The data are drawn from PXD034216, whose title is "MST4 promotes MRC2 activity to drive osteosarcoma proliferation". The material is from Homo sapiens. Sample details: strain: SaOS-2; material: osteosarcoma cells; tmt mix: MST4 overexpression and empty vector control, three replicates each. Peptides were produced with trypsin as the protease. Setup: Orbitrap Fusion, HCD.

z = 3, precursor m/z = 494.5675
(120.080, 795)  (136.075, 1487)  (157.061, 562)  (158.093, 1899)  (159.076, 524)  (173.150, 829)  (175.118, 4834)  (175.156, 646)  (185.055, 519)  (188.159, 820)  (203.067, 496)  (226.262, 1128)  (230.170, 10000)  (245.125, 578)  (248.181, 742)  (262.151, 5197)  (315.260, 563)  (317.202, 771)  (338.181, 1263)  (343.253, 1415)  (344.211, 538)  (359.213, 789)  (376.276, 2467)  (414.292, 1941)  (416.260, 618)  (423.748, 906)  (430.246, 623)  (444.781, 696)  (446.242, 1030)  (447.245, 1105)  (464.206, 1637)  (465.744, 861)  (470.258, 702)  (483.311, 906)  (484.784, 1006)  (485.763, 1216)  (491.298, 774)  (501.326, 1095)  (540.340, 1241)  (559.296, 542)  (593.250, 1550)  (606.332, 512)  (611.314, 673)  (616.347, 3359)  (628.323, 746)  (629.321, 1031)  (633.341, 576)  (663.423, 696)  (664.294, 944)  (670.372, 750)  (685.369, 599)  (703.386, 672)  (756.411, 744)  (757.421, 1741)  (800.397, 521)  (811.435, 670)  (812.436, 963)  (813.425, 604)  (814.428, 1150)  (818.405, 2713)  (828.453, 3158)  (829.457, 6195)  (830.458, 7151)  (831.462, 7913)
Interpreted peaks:
mz,ion
158.093,y1-NH3
175.118,y1
230.170,intact tag
245.125,y2-NH3
262.151,y2
315.260,a1
343.253,b1
414.292,b2
464.206,y4
483.311,b3-H2O
501.326,b3
593.250,y5
616.347,b4
664.294,y6
685.369,b5-H2O
703.386,b5
800.397,b6-H2O
818.405,b6
Candidate: (+229.16)-LASDSDAESDSR, probability 99%
PTMs: a TMT 6/10/11-plex tag on the N-terminus; Chemical formula: C55[13C]4H97N16[15N]O27; Theoretical neutral mass: 1480.6844 Da; Matched intensity: 40%; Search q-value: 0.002; Species: Homo sapiens; Observed mass: 1480.681 Da; Residues whose order the peaks leave open: S9-D10